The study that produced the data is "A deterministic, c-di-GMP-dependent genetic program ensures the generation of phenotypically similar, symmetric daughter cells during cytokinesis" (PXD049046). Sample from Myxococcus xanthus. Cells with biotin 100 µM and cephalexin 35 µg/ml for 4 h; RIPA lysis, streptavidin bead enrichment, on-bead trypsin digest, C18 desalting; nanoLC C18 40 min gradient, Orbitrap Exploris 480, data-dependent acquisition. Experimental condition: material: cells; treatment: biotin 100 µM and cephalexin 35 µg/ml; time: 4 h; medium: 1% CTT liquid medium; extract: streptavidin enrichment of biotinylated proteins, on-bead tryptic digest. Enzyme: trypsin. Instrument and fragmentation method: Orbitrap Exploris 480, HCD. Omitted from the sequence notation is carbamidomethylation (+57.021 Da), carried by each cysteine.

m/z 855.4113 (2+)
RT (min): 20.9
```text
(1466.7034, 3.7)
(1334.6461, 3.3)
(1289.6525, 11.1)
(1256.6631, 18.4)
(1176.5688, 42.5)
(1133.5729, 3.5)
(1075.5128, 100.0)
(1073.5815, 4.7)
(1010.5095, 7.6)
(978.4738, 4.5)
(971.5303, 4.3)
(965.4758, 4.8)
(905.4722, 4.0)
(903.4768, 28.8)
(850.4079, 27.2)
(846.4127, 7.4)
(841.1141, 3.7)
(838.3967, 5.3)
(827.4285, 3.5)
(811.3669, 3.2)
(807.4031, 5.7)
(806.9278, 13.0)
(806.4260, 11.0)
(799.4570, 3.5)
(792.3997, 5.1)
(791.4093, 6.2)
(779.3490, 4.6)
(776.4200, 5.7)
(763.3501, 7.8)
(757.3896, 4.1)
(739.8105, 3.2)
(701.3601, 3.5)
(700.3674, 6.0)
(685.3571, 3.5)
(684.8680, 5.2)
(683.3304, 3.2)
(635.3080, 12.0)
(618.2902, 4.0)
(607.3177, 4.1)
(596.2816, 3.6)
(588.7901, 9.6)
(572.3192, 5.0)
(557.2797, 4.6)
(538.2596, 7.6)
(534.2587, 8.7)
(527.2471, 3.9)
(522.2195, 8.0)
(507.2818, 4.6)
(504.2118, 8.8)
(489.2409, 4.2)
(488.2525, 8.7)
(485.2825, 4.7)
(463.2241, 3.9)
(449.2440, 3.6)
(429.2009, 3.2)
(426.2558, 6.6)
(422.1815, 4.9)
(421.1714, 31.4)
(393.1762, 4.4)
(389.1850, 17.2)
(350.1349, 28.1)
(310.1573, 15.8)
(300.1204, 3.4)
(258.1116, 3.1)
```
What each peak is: [(850.4079, "y8"), (978.4738, "y9"), (1075.5128, "y10"), (538.2596, "y10^2+"), (1176.5688, "y11"), (588.7901, "y11^2+"), (1289.6525, "y12"), (350.1349, "b3"), (421.1714, "b4"), (534.2587, "b5"), (635.3080, "b6"), (811.3669, "y15-NH3^2+"), (393.1762, "a4"), (846.4127, "precursor-H2O^2+"), (449.2440, "int(YAIT)")]
Top candidate: ADYAITPQPSFTADGR
Confidence: 90%
Other contenders: none
Modifications: none; Chemical formula: C75H112N20O26; Monoisotopic mass: 1708.8057 Da; Bond coverage: 6 of 15; Observed mass: 1708.808 Da